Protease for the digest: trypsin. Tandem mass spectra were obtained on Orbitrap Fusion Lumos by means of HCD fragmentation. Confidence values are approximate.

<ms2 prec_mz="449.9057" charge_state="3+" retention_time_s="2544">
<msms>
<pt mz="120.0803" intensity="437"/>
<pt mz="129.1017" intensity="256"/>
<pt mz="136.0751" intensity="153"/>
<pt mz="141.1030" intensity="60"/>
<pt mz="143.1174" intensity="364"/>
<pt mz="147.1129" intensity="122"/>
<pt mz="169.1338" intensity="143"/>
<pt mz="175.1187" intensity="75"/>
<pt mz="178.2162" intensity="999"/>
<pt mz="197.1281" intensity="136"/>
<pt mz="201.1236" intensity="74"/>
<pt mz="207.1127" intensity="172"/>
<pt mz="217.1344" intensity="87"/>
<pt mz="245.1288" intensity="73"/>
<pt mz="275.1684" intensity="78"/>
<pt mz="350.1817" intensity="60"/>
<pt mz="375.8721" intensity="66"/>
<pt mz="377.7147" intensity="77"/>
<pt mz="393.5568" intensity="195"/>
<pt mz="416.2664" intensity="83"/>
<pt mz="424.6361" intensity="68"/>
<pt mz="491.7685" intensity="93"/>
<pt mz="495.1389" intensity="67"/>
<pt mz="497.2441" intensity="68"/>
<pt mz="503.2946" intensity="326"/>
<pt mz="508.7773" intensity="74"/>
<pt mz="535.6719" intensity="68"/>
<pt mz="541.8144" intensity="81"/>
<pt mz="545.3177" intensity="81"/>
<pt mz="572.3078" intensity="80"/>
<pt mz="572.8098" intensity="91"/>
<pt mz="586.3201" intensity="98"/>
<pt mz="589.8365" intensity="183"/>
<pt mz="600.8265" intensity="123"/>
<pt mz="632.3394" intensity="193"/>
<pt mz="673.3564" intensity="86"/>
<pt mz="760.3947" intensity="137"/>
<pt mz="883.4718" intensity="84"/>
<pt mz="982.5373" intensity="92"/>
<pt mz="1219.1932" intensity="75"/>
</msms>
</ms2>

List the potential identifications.
1. FPTK(gg)QESQLR 0.99

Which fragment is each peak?
120.08 (F immonium); 175.12 (y1+); 217.13 (a2+); 245.13 (b2+); 350.18 (b5-NH3++); 416.27 (y3+); 503.29 (y4+); 600.83 (y9++); 632.34 (y5+); 760.39 (y6+)

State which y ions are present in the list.
y1, y3, y4, y5, y6 and y9.

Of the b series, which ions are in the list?
b2.

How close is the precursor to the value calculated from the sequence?
The computed m/z is 449.9054; the error is therefore +0.7 ppm.